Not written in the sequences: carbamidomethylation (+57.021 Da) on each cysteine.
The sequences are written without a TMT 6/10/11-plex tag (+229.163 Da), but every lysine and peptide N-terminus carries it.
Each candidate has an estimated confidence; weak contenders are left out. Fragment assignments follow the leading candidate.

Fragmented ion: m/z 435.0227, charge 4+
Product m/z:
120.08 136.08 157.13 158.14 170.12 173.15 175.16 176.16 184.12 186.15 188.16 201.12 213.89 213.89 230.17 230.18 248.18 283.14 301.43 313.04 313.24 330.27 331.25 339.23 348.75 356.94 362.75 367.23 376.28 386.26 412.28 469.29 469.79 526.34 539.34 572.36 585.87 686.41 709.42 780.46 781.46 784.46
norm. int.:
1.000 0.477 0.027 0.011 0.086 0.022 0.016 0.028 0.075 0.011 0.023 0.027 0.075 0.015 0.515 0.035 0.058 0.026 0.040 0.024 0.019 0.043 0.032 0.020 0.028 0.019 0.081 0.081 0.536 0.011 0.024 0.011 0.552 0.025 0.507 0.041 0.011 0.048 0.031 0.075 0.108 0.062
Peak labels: 120.08 [imm F], 136.08 [imm Y], 184.12 [b1^2], 230.17 [cleaved tag], 339.23 [a1], 362.75 [b2^2], 367.23 [b1], 376.28 [y1], 412.28 [b3^2], 469.79 [b4^2], 526.34 [b5^2], 539.34 [y2], 572.36 [KVD internal], 686.41 [y3]
Interpretation: HKVDLFYK
Reliability: 0.99
Elemental formula: C75[13C]12H136N15[15N]3O18
Precursor mass error: +1.3 ppm
Bond coverage: 7 of 7
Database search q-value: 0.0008
Organism: Mus musculus
Neutral mass: 1736.062 Da

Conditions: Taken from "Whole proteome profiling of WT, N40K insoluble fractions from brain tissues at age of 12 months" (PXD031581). The sample is from Mus musculus. Conditions of this sample: run type: fraction series; material: hippocampus; time: 12 months of age; extract: RIPA-insoluble fraction (8 M urea, 2% SDS); tmt mix: wild type and N40K transgenic; fraction: 32. The peptides come from proteins digested with trypsin. Fragmentation by HCD; spectra measured on Q Exactive HF.